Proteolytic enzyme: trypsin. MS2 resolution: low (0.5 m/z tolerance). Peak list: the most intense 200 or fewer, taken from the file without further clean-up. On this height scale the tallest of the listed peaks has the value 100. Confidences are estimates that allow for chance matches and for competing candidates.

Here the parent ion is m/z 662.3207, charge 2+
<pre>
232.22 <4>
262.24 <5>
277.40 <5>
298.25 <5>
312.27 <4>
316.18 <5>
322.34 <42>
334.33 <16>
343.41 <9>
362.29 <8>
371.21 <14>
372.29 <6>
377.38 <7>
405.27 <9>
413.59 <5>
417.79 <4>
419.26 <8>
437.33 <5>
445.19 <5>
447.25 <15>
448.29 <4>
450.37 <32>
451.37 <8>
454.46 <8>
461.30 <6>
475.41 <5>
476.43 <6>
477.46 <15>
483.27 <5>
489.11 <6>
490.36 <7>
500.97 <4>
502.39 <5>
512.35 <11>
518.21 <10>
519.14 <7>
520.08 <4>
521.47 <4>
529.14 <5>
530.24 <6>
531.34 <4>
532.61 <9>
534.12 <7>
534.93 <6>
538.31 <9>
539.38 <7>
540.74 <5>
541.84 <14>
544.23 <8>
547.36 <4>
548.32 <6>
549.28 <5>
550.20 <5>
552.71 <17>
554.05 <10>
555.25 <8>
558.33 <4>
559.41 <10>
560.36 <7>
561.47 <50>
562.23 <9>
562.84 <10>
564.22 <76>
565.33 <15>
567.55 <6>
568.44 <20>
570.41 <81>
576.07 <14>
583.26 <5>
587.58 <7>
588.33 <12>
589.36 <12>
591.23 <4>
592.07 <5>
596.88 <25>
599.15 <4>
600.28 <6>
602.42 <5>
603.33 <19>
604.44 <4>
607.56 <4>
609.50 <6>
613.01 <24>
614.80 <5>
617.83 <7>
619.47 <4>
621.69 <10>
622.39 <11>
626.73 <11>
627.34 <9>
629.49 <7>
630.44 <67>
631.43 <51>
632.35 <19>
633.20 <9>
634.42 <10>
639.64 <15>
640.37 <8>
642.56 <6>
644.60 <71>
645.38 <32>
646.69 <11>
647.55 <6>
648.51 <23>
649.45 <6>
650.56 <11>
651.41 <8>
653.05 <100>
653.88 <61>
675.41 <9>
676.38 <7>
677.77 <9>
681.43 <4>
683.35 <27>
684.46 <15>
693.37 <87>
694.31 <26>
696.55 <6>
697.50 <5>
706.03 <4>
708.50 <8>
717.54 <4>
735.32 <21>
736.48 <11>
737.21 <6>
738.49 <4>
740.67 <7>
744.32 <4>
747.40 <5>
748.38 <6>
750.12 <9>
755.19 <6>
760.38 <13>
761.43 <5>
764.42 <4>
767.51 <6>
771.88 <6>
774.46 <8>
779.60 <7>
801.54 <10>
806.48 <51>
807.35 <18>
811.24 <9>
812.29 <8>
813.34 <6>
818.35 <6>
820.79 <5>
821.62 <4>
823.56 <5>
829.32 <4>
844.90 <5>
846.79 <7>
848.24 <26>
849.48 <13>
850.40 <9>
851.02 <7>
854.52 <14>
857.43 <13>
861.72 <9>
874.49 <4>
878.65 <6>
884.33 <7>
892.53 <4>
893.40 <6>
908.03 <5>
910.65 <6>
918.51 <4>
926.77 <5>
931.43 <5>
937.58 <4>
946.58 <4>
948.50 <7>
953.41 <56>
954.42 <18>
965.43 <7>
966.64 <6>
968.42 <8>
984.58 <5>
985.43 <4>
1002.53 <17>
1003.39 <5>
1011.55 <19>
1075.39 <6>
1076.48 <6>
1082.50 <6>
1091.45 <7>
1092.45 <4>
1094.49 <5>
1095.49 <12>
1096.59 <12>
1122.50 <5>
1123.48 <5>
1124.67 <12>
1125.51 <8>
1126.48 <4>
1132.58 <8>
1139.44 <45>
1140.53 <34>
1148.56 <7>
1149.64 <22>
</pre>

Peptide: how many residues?
The peptide is 11 residues long.

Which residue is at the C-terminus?
Arginine, symbol R.

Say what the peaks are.
322.34 is y2, 450.37 is y3, 564.22 is y4, 693.37 is y5, 806.48 is y6, 953.41 is y7, 477.46 is y7^2+, 541.84 is y8^2+, 1139.44 is y9, 570.41 is y9^2+, 371.21 is b4, 518.21 is b5, 760.38 is b7, 874.49 is b8, 1002.53 is b9, 1149.64 is b10, 675.41 is y5-18, 857.43 is b8-17, 1132.58 is b10-17, 653.05 is precursor-18^2+, 451.37 is y3 M+1, 565.33 is y4 M+1, 694.31 is y5 M+1, 761.43 is b7 M+1, 807.35 is y6 M+1, 954.42 is y7 M+1, 1003.39 is b9 M+1, 1140.53 is y9 M+1

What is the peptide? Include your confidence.
1. AIGEM[Oxidation]IENQFR, near certain, 99%

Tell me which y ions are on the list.
y2, y3, y4, y5, y6, y7, y8 and y9.

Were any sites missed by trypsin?
No missed cleavages.

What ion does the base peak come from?
Peak m/z 653.05 -> precursor-18^2+: the whole peptide after loss of water.